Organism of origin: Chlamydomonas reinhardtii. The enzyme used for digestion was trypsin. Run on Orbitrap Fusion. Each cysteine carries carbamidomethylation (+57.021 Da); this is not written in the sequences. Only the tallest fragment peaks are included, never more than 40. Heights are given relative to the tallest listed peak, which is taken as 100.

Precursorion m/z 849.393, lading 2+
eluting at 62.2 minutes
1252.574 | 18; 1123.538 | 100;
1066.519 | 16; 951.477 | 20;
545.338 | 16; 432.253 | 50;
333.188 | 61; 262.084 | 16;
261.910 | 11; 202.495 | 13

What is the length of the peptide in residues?
Residues: 15.

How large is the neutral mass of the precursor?
1696.771 Da = 2 × (m/z − 1.00728).

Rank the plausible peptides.
LAM(ox)NEGDNEYLVASR
Match confidence: 0.99
Other possibilities: none in contention

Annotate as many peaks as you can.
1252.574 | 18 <y(11)+>; 1123.538 | 100 <y(10)+>;
1066.519 | 16 <y(9)+>; 951.477 | 20 <y(8)+>;
545.338 | 16 <y(5)+>; 432.253 | 50 <y(4)+>;
333.188 | 61 <y(3)+>; 262.084 | 16 <M(ox)N internal>;
261.910 | 11 <?>; 202.495 | 13 <?>

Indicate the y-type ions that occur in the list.
y3, y4, y5, y8, y9, y10 and y11.

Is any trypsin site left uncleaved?
Missed sites: 0.

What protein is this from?
Phospholipase A-2-activating protein (CHLRE_09g389912v5, A0A2K3DE20), residues 447 to 461.

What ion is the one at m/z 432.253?
Identity of m/z 432.253: y(4)+ - the last 4 residues (VASR), charge 1+.